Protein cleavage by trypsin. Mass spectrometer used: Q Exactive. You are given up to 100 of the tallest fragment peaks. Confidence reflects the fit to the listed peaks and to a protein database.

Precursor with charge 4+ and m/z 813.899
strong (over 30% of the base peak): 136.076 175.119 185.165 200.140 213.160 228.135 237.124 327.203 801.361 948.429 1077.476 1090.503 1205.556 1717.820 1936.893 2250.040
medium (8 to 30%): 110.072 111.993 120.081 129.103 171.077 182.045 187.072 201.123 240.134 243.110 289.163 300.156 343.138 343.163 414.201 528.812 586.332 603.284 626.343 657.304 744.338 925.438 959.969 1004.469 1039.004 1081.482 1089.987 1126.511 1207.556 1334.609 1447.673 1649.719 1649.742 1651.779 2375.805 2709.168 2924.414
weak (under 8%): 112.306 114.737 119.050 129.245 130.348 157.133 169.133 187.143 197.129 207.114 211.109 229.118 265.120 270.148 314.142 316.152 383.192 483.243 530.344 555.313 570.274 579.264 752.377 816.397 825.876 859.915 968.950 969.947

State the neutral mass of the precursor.
3251.567 Da; that is (m/z − 1.00728) times 4.

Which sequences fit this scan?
{"VINLDALTYAGNASSLSDIEKEFGSSSGHNR": "high, 99%"}

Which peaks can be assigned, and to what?
imm H 110.072, imm F 120.081, imm Y 136.076, y1 175.119, a2 185.165, internal DA 187.072, internal IN-CO 200.140, internal SL 201.123, b2 213.160, internal IN 228.135, internal LD 229.118, internal TY-CO 237.124, internal AGN 243.110, internal TY 265.120, y2 289.163, internal LDA 300.156, internal LSD 316.152, b3 327.203, internal NLD 343.163, internal NLDA 414.201, y4 483.243, b5 555.313, y5 570.274, y11^2 603.284, b6 626.343, y6 657.304, y7 744.338, y8 801.361, y17^2 925.438, y9 948.429, y18^2 968.950, y19^2 1004.469, y10 1077.476, y21-NH3^2 1081.482, y21^2 1089.987, y11 1205.556, y12 1334.609, y13 1447.673, y15 1649.742, y18 1936.893, y22 2250.040

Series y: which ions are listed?
y1, y2, y4, y5, y6, y7, y8, y9, y10, y11, y12, y13, y15, y17, y18, y19, y21 and y22.